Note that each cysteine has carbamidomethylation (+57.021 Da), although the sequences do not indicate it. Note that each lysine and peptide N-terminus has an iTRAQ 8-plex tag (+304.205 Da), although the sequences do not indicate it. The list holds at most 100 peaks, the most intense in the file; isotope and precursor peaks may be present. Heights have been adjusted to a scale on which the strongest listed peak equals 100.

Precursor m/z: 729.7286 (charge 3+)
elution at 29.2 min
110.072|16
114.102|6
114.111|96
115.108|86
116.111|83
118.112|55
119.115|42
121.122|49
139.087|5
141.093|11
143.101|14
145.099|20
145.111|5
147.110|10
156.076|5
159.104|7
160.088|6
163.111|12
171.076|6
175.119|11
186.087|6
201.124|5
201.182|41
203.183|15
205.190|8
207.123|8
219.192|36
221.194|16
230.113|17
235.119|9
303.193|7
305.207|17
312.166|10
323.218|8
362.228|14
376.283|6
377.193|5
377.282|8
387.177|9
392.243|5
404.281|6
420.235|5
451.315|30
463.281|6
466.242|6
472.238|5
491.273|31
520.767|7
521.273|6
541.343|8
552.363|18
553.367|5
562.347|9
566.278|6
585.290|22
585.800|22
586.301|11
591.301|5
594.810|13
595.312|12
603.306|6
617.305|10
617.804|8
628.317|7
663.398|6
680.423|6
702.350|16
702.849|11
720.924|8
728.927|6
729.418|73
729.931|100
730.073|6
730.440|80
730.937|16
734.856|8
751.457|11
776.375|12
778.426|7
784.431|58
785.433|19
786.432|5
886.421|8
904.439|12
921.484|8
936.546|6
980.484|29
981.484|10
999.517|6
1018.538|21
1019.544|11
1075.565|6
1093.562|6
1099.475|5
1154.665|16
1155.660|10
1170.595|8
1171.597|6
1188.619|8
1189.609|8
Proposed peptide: SGLSESDISAGGAAQTK
Confidence: 90%
Molecular formula: C77[13C]14H155N25[15N]2O34; Monoisotopic mass: 2186.1640 Da; Error: -0.0 ppm; Matched intensity: 34%; Bond coverage: 10 of 16; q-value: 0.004
Fragment matches:
m/z 114.111: reporter ion
m/z 115.108: reporter ion
m/z 116.111: reporter ion
m/z 118.112: reporter ion
m/z 121.122: reporter ion
m/z 119.115: reporter ion
m/z 451.315: y1
m/z 980.484: b7
m/z 552.363: y2
m/z 751.457: y4
m/z 981.484: b7 isotope
m/z 562.347: b3
m/z 778.426: b5
m/z 936.546: y7
m/z 1093.562: b8
m/z 114.102: reporter ion
m/z 663.398: y3-NH3
m/z 680.423: y3
m/z 392.243: b1
m/z 553.367: y2 isotope

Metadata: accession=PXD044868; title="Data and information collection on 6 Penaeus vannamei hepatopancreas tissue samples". The sample analysed here came from Penaeus vannamei. Conditions of this sample: material: hepatopancreas; treatment: white spot syndrome virus infection; time: 12 h post infection. Proteolytic enzyme: trypsin. Analysis was carried out on Q Exactive HF.